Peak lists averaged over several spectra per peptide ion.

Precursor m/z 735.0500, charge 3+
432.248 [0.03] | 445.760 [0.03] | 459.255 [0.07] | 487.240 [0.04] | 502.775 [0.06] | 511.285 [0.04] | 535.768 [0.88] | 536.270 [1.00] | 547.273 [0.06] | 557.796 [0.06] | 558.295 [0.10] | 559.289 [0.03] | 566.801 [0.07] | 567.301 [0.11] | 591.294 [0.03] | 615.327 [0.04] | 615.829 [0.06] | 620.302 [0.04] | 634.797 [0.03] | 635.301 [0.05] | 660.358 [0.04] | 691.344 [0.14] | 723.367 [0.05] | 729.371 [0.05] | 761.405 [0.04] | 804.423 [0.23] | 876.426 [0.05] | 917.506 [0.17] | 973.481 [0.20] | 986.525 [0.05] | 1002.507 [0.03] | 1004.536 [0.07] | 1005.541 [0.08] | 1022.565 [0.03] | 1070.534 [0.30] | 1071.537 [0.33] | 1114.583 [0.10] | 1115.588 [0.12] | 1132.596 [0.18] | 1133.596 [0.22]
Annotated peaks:
536.270,y10++ isotope
535.768,y10++
1071.537,y10 isotope
1070.534,y10
804.423,b9
1133.596,b12
973.481,y9
917.506,b10
691.344,b8
1115.588,b12-H2O
567.301,b12++
558.295,b12-H2O++
1005.541,b11 isotope
459.255,b10++
1004.536,b11
615.829,b13++
547.273,y5
502.775,b11++
635.301,y12-NH3++
729.371,precursor-NH3+++
876.426,y8
986.525,b11-H2O
620.302,b7
660.358,y6
761.405,y7
487.240,y9++
432.248,y4
591.294,y11-H2O++
634.797,y12-H2O++
Peptide call: GGGPTHLAILSQ[+0.9840]PPDTIN[+0.9840]GSIR
Posterior probability: 0.99
Modified residues: deamidation on Q12 and deamidation on N18
Chemical formula: C95H155N27O33
Matched intensity: 88%
Cleavages seen: 12 of 21

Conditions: Species: Zea mays. Fragmentation used: CID.